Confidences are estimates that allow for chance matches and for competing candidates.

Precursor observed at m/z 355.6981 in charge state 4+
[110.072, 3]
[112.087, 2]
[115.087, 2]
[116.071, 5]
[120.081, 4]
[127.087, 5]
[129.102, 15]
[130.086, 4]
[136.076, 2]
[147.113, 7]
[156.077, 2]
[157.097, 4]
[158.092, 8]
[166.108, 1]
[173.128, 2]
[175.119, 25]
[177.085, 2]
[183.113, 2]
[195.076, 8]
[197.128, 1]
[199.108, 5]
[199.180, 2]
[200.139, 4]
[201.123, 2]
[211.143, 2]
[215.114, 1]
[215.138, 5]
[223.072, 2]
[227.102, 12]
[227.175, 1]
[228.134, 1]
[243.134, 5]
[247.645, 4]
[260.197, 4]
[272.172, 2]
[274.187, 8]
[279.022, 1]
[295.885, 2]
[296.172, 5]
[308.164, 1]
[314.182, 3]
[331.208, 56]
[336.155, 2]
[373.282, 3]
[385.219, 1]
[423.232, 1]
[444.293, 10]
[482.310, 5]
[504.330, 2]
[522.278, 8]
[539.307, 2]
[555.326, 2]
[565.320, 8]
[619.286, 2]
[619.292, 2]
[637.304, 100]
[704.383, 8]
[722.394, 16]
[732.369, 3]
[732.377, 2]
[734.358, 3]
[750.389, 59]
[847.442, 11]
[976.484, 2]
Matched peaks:
- 175.119: y1+
- 274.187: y2+
- 331.208: y3+
- 166.108: y3++
- 444.293: y4+
- 385.219: b3+
- 522.278: b4+
- 637.304: b5+
- 750.389: b6+
- 847.442: b7+
- 976.484: b8+
- 158.092: y1-NH3+
- 314.182: y3-NH3+
- 555.326: y5-H2O+
- 127.087: b2-NH3++
- 619.292: b5-H2O+
- 732.377: b6-H2O+
- 722.394: a6+
- 129.102: int(GV-CO)
- 157.097: int(GV)
- 199.108: int(PE-CO)
- 211.143: int(LP)
- 215.138: int(EL-CO)
- 227.102: int(PE)
- 243.134: int(EL)
- 110.072: Imm-H
- 112.087: Imm-R-NH3
Top hit: LRDHDLPELGVR
Confidence in the match: 99%
Modified residues: none
Calculated mass: 1418.7630 Da
Precursor mass error: +0.2 ppm
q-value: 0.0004
Order taken from the database: L1-D3

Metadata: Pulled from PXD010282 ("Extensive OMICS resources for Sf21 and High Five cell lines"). Organisms in this study: Spodoptera frugiperda and Trichoplusia ni. The sample: strain: Sf21; material: cells; extract: tryptic peptides, high pH reversed-phase prefractionated; method: MaxQuant Andromeda peak list, HCD FTMS. Peptides were generated by digestion with trypsin. Fragments with a clear isotope pattern were recalculated as singly charged ions.